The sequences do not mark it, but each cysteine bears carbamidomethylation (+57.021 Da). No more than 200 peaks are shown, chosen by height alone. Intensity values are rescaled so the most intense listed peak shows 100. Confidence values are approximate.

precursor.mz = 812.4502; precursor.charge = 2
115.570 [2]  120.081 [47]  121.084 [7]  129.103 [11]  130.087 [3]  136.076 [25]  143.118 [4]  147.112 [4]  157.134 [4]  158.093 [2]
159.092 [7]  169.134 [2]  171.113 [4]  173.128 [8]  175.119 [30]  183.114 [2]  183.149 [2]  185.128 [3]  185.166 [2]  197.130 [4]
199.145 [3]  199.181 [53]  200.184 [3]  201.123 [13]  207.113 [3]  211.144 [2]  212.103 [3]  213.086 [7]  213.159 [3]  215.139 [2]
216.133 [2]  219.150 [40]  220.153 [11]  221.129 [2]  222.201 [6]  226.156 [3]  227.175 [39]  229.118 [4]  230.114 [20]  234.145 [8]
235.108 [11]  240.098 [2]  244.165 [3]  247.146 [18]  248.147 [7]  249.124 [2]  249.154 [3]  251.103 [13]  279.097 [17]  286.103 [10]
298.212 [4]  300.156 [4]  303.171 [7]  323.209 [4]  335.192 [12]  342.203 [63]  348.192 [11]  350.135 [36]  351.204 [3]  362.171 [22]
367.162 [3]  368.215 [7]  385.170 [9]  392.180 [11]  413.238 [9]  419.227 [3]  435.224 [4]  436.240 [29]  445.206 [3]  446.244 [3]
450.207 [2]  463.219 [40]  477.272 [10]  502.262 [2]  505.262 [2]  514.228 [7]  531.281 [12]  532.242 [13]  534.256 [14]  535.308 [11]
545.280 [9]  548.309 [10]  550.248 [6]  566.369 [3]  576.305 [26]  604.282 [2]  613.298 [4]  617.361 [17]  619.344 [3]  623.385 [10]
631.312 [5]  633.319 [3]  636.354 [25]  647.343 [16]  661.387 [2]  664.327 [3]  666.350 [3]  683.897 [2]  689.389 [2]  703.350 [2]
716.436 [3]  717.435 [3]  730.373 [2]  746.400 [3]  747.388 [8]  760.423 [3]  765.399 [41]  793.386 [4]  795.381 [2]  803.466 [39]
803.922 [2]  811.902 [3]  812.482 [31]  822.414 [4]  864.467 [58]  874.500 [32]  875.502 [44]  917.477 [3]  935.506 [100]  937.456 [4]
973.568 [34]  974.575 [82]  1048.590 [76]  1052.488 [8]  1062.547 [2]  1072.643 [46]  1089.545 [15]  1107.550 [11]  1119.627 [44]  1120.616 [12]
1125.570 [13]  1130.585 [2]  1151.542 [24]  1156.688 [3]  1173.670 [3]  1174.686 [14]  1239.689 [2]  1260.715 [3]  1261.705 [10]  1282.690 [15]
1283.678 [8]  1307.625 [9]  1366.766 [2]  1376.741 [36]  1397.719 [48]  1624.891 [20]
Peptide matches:
* LLDYALAVETVTTSK, probability 0.99
Theoretical neutral mass: 1622.8767 Da; Explained intensity: 44%; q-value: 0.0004; From protein: ATP citrate synthase (acl1, A0A8S8ZNB4); Taxon: Sordaria macrospora; Order not fixed by the main ion series: none
Peak labels: 935.506 y9, 1048.590 y10, 342.203 b3, 864.467 y8, 199.181 a2, 1397.719 y13, 1119.627 y11, 765.399 y7, 463.219 int(LDYA), 227.175 b2, 350.135 int(DYA), 436.240 y4, 576.305 b5, 636.354 y6, 136.076 immonium Y, 1282.690 y12, 335.192 y3, 535.308 y5, 348.192 int(YAL), 392.180 int(LDY), 129.103 y1-H2O, 477.272 a4, 548.309 a5, 413.238 int(LAVE), 234.145 y2, 747.388 y7-H2O, 300.156 int(AVE), 147.112 y1, 419.227 int(YALA), 130.087 y1-NH3, 200.184 a2 isotope, 760.423 b7, 505.262 b4, 216.133 y2-H2O, 689.389 b6

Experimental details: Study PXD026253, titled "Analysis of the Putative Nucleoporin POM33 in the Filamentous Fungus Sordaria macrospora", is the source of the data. Species of origin: Sordaria macrospora. Sample conditions: material: mycelium; medium: biomalt maize medium (BMM), liquid; time: 3 days growth; extract: anti-TagRFP-T pulldown, in-gel tryptic digest. Peptides were produced with trypsin as the protease. Spectra were acquired on Q Exactive HF. Processing: isotope clusters collapsed and converted to charge 1; other peaks left as measured.